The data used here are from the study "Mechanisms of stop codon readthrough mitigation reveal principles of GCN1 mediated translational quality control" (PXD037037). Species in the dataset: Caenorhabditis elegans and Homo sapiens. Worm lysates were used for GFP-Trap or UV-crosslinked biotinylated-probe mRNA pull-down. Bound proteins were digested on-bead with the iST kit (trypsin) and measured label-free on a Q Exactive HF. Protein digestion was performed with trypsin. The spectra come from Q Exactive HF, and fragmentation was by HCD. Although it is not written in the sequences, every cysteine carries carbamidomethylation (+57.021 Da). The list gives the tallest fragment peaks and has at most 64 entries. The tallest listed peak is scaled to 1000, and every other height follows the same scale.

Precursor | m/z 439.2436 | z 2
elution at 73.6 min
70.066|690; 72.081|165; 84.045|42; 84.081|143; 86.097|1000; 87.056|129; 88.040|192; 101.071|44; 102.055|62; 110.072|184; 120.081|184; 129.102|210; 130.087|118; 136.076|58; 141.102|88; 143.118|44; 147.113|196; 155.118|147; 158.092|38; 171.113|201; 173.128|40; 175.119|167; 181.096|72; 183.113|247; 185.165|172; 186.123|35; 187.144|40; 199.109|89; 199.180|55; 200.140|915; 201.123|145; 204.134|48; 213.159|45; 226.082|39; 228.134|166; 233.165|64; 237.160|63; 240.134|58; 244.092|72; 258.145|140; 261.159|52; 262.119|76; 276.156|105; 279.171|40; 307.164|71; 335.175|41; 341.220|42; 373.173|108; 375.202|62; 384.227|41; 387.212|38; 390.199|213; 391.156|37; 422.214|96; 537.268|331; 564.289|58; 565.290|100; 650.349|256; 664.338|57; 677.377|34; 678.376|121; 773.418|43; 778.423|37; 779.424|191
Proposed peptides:
  NLLFNEK, 98%
PTMs: none
Elemental formula: C40H64N10O12
Matched intensity: 53%
Measured neutral mass: 876.473 Da
Fragment annotation:
m/z 147.113: y1
m/z 276.156: y2
m/z 390.199: y3
m/z 537.268: y4
m/z 650.349: y5
m/z 228.134: b2
m/z 341.220: b3
m/z 129.102: y1-H2O
m/z 130.087: y1-NH3
m/z 258.145: y2-H2O
m/z 373.173: y3-NH3
m/z 87.056: a1
m/z 200.140: a2
m/z 226.082: internal NE-H2O
m/z 233.165: internal LF-CO
m/z 244.092: internal NE
m/z 261.159: internal LF
m/z 262.119: internal FN
m/z 375.202: internal LFN
m/z 84.045: imm E-H2O
m/z 84.081: imm K-NH3
m/z 86.097: imm L/I
m/z 102.055: imm E
m/z 120.081: imm F